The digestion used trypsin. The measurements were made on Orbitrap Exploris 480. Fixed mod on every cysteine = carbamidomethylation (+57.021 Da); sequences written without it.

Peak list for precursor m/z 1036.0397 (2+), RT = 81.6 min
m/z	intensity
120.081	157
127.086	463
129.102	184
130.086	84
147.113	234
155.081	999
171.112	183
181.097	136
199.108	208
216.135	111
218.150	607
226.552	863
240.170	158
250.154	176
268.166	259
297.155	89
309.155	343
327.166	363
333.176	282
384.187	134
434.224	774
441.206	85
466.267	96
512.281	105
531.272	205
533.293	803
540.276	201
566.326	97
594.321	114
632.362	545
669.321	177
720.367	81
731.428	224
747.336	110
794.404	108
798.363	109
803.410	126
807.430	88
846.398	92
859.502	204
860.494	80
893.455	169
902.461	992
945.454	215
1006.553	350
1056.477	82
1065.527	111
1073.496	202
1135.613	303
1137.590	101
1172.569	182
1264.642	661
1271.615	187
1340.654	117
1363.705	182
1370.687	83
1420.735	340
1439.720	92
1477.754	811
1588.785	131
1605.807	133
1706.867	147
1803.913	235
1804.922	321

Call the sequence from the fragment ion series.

The precursor's neutral mass is 2070.065 Da, given m/z 1036.0397 and charge 2+.

With water plus a proton (19.018) as the starting point, the y ladder from the C-terminus reads:
y1 147.113: +128.095 = K
y2 218.150: +71.037 = A
y3 333.176: +115.026 = D
y4 434.224: +101.048 = T
y5 533.293: +99.069 = V
y6 632.362: +99.069 = V
y7 731.428: +99.066 = V
y9 1006.553: +275.125 = a gap that fits F + Q, or K + M(+15.99) (order open)
y10 1135.613: +129.060 = E
y11 1264.642: +129.029 = E
y12 1363.705: +99.063 = V
y13 1420.735: +57.030 = G
y14 1477.754: +57.019 = G
y15 1605.807: +128.053 = Q
y16 1706.867: +101.060 = T
y17 1803.913: +97.046 = P
Whole peptide (MH+) minus the last y ion: 267.16 = unidentified residues

For the b series, read from the N-terminus and start from a proton (1.007):
b2 155.081: +154.074 = a gap that fits G + P (order open)
b3 268.166: +113.085 = L/I
b5 466.267: +198.101 = a gap that fits P + T (order open)
b6 594.321: +128.054 = Q
b(n) 807.430: +213.109 = a gap that fits G + R, or N + V (order open)
b(n) 1065.527: +258.097 = possibly E + E
b(n) 1340.654: +275.127 = a gap that fits F + Q, or K + M(+15.99) (order open)
b(n) 1439.720: +99.066 = V

Combined: [gap 154.074]LPTQGGVEE[gap 275.127]VVVTDAK. These steps give only the mass of each gap. Leu and Ile weigh the same, so both are written L.

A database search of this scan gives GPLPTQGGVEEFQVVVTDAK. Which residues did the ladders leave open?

Gap 154.074 -> GP (154.074)
Gap 275.127 -> FQ (275.127)
Total: 2070.063 Da calculated, 2070.065 Da from the precursor.

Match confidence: almost certain, 99%
Fragment ions: 147.11 y1+; 218.15 y2+; 333.18 y3+; 434.22 y4+; 533.29 y5+; 632.36 y6+; 731.43 y7+; 1006.55 y9+; 1135.61 y10+; 1264.64 y11+; 1363.71 y12+; 1420.74 y13+; 1477.75 y14+; 1605.81 y15+; 803.41 y15++; 1706.87 y16+; 1803.91 y17+; 902.46 y17++; 155.08 b2+; 268.17 b3+; 466.27 b5+; 594.32 b6+; 807.43 b9+; 1065.53 b11+; 1340.65 b13+; 1439.72 b14+; 129.10 y1-H2O+; 130.09 y1-NH3+; 1588.79 y15-NH3+; 794.40 y15-H2O++; 893.46 y17-H2O++; 250.15 b3-H2O+; 127.09 a2+; 240.17 a3+; 566.33 a6+; 171.11 int PT-CO; 181.10 int PT-H2O; 199.11 int PT; 309.16 int PTQ-H2O; 327.17 int PTQ; 384.19 int PTQG; 540.28 int PTQGGV; 120.08 immonium F; 1804.92 y17+ 13C